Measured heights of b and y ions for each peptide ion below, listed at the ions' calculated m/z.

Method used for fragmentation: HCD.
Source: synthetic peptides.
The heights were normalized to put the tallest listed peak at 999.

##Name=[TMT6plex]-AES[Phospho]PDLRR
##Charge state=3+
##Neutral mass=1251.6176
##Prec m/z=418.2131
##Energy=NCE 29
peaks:
222.656 = 999 [y3++]; 328.696 = 280 [y5++]; 175.119 = 90 [y1]; 430.250 = 40 [b2];
301.207 = 30 [b1]; 809.328 = 20 [b5]; 280.169 = 10 [y4++]

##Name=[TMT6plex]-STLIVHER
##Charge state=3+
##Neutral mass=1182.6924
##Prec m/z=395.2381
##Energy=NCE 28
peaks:
531.334 = 999 [b3]; 441.220 = 779 [y3]; 540.289 = 699 [y4]; 418.250 = 430 [b2];
644.418 = 390 [b4]; 221.114 = 320 [y3++]; 270.648 = 190 [y4++]; 304.162 = 170 [y2];
175.119 = 140 [y1]; 653.373 = 120 [y5]; 743.486 = 60 [b5]; 327.190 = 50 [y5++];
317.202 = 30 [b1]; 440.776 = 10 [b6++]

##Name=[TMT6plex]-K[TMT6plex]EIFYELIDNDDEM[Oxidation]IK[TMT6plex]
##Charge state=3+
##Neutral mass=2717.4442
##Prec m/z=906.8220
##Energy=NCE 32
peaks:
634.868 = 999 [b6++]; 691.410 = 999 [b7++]; 376.276 = 448 [y1]; 805.466 = 448 [b9++];
747.952 = 344 [b8++]; 570.347 = 207 [b5++]; 488.815 = 172 [b4++]; 880.465 = 172 [y5];
1224.562 = 172 [y8]; 920.001 = 138 [b11++]; 977.514 = 138 [b12++]; 415.281 = 103 [b3++];
636.395 = 103 [y3]; 765.438 = 103 [y4]; 862.487 = 103 [b10++]; 1042.035 = 103 [b13++];
1109.535 = 103 [y7]; 1268.729 = 103 [b6]; 358.739 = 69 [b2++]; 995.492 = 69 [y6];
1337.646 = 69 [y9]; 1381.813 = 69 [b7]; 976.623 = 34 [b4]; 1115.553 = 34 [b14++];
1494.897 = 34 [b8]

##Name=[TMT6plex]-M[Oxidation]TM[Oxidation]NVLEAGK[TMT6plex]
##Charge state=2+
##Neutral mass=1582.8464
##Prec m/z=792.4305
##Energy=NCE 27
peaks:
504.334 = 999 [y3]; 746.461 = 868 [y5]; 377.206 = 585 [b1]; 433.297 = 585 [y2];
633.377 = 545 [y4]; 1207.655 = 323 [y9]; 376.276 = 313 [y1]; 838.400 = 252 [b5];
1080.527 = 252 [b7]; 959.572 = 182 [y7]; 845.529 = 172 [y6]; 951.484 = 151 [b6];
1106.608 = 141 [y8]; 478.253 = 121 [b2]